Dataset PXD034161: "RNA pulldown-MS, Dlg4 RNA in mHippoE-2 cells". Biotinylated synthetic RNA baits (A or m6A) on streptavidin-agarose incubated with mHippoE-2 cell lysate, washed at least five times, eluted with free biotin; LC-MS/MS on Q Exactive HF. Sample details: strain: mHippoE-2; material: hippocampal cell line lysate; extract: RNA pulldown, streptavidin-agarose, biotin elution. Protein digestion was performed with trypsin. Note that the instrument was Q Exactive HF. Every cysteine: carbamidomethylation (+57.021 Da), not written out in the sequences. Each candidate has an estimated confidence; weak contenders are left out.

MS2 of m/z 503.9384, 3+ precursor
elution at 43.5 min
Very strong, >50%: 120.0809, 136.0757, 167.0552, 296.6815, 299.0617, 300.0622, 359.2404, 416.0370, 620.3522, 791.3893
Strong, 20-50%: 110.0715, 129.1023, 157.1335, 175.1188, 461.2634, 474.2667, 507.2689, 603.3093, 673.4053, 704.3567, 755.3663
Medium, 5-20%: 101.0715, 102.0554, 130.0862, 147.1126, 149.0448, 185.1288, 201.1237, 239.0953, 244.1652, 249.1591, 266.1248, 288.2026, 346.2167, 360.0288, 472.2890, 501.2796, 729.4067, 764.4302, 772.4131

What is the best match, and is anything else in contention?
LQHQLVSTEDALR
Assignment confidence: 99%

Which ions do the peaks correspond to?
{"175.1188": "y1", "288.2026": "y2", "359.2404": "y3", "474.2667": "y4", "603.3093": "y5", "704.3567": "y6", "791.3893": "y7", "507.2689": "b4", "620.3522": "b5", "101.0715": "imm(Q)", "102.0554": "imm(E)", "110.0715": "imm(H)"}

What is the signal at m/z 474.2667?
m/z 474.2667 = y4; the last 4 residues (DALR), charge 1+.

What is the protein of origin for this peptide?
CAP-Gly domain-containing linker protein 2 (Clip2, Q9Z0H8), residues 987 to 999 (other genes whose proteins hold it: 1).

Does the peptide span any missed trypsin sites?
There are none.